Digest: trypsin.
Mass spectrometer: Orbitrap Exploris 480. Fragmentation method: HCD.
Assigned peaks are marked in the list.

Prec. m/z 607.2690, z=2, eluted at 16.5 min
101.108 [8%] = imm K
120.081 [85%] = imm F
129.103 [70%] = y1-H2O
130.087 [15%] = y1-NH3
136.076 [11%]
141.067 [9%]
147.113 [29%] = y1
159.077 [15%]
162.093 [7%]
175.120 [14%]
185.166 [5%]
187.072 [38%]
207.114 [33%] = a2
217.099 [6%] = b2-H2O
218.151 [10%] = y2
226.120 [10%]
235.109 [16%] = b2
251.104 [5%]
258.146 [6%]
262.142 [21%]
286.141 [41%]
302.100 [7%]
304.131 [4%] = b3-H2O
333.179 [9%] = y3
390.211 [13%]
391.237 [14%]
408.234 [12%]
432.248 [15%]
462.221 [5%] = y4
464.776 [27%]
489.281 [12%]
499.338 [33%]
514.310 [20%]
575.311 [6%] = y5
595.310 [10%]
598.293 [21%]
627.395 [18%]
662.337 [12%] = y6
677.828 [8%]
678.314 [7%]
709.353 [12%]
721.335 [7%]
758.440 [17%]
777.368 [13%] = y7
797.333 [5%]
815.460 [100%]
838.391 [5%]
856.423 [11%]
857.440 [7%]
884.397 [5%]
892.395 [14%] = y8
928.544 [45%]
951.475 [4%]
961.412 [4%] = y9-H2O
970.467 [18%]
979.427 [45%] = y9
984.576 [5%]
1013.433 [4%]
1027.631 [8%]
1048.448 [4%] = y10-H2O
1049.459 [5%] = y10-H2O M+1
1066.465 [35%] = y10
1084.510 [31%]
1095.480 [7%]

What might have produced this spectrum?
FSSDDSLEDAK, 99%
Probable second peptide in the scan: KNNFNYGLDK (2+, m/z 606.81): y2 at 262.142, y4 at 432.248, y5 at 595.310, y6 at 709.353, b7 at 838.391, y7 at 856.423, b8 at 951.475, y8 at 970.467, y9 at 1084.510